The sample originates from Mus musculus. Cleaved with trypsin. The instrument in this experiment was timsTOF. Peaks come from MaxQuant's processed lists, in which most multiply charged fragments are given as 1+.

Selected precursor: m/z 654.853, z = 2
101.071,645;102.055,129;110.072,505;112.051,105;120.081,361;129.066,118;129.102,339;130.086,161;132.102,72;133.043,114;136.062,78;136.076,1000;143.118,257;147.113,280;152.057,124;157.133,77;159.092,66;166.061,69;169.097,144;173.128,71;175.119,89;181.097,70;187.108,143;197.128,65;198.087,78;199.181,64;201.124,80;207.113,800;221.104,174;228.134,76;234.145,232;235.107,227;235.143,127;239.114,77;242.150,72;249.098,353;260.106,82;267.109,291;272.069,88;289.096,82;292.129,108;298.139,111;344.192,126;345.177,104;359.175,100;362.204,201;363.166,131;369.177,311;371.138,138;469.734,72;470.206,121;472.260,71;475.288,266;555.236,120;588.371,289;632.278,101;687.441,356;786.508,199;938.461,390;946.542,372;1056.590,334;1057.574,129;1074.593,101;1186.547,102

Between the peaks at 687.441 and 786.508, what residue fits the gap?
Taking the difference yields 99.067, in agreement with valine (V), residue mass 99.068.

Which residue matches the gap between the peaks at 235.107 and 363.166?
The gap amounts to 128.059; the matching residue is glutamine (Q) at residue mass 128.059.

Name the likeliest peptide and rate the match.
AYQC[+57.0215]VVLLQSK - 0.99

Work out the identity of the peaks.
101.07 [immonium Q] | 129.10 [y1-H2O] | 130.09 [y1-NH3] | 133.04 [immonium C(cam)] | 136.08 [immonium Y] | 147.11 [y1] | 207.11 [a2] | 234.15 [y2] | 235.11 [b2] | 242.15 [int. LQ] | 260.11 [int. C[+57.0215]V] | 289.10 [int. QC[+57.0215]] | 292.13 [int. YQ] | 344.19 [y3-H2O] | 345.18 [y3-NH3] | 359.18 [int. C[+57.0215]VV] | 362.20 [y3] | 363.17 [b3] | 472.26 [int. C[+57.0215]VVL] | 475.29 [y4] | 588.37 [y5] | 687.44 [y6] | 786.51 [y7] | 946.54 [y8] | 1056.59 [y9-H2O] | 1057.57 [y9-NH3] | 1074.59 [y9]

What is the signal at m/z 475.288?
The peak at m/z 475.288 is the ion y4, which here means the last 4 residues (LQSK), charge 1+.

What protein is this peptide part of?
Arginine--tRNA ligase, cytoplasmic (Rars1, Q9D0I9), residues 290 to 300.

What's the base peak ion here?
m/z: 136.076 | Ion: immonium Y | Description: the immonium ion of tyrosine